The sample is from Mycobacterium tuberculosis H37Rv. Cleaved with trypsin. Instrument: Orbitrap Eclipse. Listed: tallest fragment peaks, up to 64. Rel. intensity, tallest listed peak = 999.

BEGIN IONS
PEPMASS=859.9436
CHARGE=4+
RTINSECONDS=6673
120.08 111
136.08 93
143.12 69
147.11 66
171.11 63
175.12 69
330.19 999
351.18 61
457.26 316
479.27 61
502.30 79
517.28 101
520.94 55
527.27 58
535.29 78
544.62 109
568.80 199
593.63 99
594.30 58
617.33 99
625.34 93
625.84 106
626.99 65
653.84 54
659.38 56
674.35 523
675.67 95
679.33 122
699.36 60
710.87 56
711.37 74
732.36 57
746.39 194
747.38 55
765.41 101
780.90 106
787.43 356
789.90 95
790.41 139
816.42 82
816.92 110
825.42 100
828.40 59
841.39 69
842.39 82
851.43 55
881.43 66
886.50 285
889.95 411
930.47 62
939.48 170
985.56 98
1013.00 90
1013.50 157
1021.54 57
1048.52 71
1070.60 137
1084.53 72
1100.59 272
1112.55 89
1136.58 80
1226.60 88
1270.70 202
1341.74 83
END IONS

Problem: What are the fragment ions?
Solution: y1 +K (147.11), y4 +QQV (502.30), y5 +D (617.33), y6 +G (674.35), y7 +L (787.43), y8 +V (886.50), y9 +V (985.56), y10 +D (1100.59), y12 +GL (1270.70), y13 +A (1341.74), b4 (351.18), b5 +K (479.27), b11 (1136.58), b11^2 (568.80), b12^2 +I (625.34), b13^2 +G (653.84), b15^2 +GG (710.87), b16^2 +A (746.39), b17^2 +S (789.90), b18^2 +A (825.42), b19^2 +E (889.95), b19^3 (593.63), b20^2 +V (939.48), b21^2 +M(ox) (1013.00), b21^3 (675.67), b22^2 +A (1048.52), b24^2 +AG (1112.55), b26^2 +LD (1226.60), b17-H2O^2 (780.90), b18-H2O^2 (816.42), b18-NH3^2 (816.92), b19-NH3^2 (881.43), b20-H2O^2 (930.47), IG-CO internal (143.12), IG internal (171.11), imm F (120.08), b12^2+i (625.84), b15^2+i (711.37), b17^2+i (790.41), b21^2+i (1013.50)

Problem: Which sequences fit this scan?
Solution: HGGVKPANFLDIGGGASAEVM(ox)AAGLDVVLGDQQVK 99%